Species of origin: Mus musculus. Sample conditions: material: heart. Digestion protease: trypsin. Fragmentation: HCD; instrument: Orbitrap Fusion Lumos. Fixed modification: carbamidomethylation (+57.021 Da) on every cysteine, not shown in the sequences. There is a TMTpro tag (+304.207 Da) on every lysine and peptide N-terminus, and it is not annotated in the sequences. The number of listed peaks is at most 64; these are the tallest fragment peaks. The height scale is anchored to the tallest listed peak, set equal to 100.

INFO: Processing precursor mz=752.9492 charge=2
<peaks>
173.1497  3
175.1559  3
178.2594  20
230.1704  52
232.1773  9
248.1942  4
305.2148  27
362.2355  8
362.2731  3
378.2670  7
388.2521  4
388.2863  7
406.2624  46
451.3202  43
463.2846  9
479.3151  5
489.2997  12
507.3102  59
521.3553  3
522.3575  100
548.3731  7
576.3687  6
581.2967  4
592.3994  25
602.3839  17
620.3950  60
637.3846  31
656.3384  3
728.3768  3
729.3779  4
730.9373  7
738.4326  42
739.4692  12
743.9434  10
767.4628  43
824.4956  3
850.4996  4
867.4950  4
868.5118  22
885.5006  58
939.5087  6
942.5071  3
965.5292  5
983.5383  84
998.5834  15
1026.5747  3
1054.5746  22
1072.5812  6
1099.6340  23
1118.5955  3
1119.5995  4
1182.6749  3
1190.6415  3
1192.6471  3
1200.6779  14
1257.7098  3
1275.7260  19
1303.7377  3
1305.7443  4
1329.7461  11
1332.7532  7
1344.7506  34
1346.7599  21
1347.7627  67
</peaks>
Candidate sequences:
1. TTIFTDAK, 99%
Calculated mass: 1503.8794 Da
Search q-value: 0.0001
Stretches of unproven order: none
Ions assigned: 451.3202 -> y1, 522.3575 -> y2, 637.3846 -> y3, 738.4326 -> y4, 885.5006 -> y5, 998.5834 -> y6, 1099.6340 -> y7, 406.2624 -> b1, 507.3102 -> b2, 620.3950 -> b3, 767.4628 -> b4, 868.5118 -> b5, 983.5383 -> b6, 1054.5746 -> b7, 867.4950 -> y5-H2O, 489.2997 -> b2-H2O, 602.3839 -> b3-H2O, 850.4996 -> b5-H2O, 965.5292 -> b6-H2O, 378.2670 -> a1, 479.3151 -> a2, 592.3994 -> a3, 739.4692 -> a4, 1026.5747 -> a7, 743.9434 -> precursor-H2O²⁺, 305.2148 -> whole tag